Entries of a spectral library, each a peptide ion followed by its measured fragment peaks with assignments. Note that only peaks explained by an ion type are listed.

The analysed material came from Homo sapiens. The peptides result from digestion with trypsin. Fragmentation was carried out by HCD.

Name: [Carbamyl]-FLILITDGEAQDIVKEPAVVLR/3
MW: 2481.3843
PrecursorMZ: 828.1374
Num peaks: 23
171.114 134 internal AV
175.120 159 y1+
191.082 546 b1+
197.129 97 internal IT-H2O
199.182 127 internal LI-CO
215.140 101 internal IT
227.176 121 internal LI
304.166 999 b2+
417.251 725 b3+
530.335 298 b4+
654.431 423 y6+
719.429 191 y13++
783.474 275 y7+
812.462 302 y15++
869.970 229 y16++
911.581 293 y8+
920.496 513 y17++
977.036 406 y18++
1010.650 254 y9+
1033.578 358 y19++
1123.733 134 y10+
1238.764 165 y11+
1366.831 101 y12+
Confidence: near certain, 99%

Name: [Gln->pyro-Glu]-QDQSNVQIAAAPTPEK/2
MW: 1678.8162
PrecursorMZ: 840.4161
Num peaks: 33
227.066 25 b2+
227.102 53 internal PE
244.092 58 internal DQ
327.127 53 a3+
355.124 492 b3+
373.207 469 y3+
414.159 26 a4+
424.145 71 b4-H2O+
442.156 109 b4+
474.253 29 y4+
538.189 187 b5-H2O+
539.176 56 b5-NH3+
553.300 87 y5-H2O+
556.198 192 b5+
571.308 420 y5+
627.270 28 a6+
637.253 53 b6-H2O+
638.245 69 b6-NH3+
642.345 331 y6+
655.267 999 b6+
713.381 231 y7+
766.297 60 b7-NH3+
783.322 49 b7+
784.419 632 y8+
879.377 85 b8-NH3+
896.410 175 b8+
897.506 312 y9+
967.443 29 b9+
1007.542 21 y10-H2O+
1008.540 162 y10-NH3+
1025.561 465 y10+
1124.635 166 y11+
1238.674 62 y12+
Confidence: near certain, 99%

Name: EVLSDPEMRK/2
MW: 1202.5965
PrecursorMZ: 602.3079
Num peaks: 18
129.103 120 y1-H2O+
130.087 67 y1-NH3+
147.113 112 y1+
201.124 749 a2+
211.108 135 b2-H2O+
229.119 457 b2+
298.140 75 internal LSD-H2O
316.150 67 internal LSD
324.192 118 b3-H2O+
330.679 198 y5++
431.708 76 y7++
434.255 131 y3+
488.251 201 y8++
593.302 158 p-H2O++
660.351 999 y5+
775.376 136 y6+
862.410 383 y7+
975.494 290 y8+
Confidence: near certain, 99%

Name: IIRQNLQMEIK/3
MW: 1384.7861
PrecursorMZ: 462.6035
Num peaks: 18
104.053 435 imm. M
129.102 999 y1-H2O+
130.086 380 y1-NH3+
147.113 740 y1+
199.181 400 a2+
260.197 795 y2+
261.090 183 internal ME
369.735 239 b6++
512.293 179 internal IRQN
520.280 503 y4+
580.315 437 y9++
608.352 170 b5-NH3+
625.379 947 b5+
631.315 406 y5-NH3+
636.858 344 y10++
637.360 376 y10++ M+1
648.340 322 y5+
738.464 240 b6+
Confidence: near certain, 99%